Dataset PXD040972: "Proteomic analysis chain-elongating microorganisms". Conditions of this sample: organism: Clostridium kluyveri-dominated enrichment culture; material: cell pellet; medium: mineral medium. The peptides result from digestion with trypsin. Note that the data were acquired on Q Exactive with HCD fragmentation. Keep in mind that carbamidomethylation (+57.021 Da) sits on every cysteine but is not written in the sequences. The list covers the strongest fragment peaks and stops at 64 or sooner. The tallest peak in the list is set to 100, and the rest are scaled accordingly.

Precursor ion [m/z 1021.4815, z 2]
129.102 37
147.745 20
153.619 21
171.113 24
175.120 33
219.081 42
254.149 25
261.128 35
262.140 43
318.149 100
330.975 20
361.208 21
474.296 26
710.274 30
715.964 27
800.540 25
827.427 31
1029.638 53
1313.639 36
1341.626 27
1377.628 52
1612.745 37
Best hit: VAM[Oxidation]LSFSTM[Oxidation]GSASHELVDK [90%]
Molecular formula: C86H140N22O31S2; Calculated mass: 2040.9496 Da; Error: -0.6 ppm; Backbone bonds with an ion: 7 of 18; Residues the ladder does not order: V1-A2, L4-F6, S7-A12, S13-E15, D18-K19
Peak labels:
ion	m/z
y1-H2O	129.102
b2	171.113
b3-CH4SO	254.149
y2	262.140
b3	318.149
y3	361.208
y4	474.296
y7	827.427
y13-CH4SO	1313.639
y13	1377.628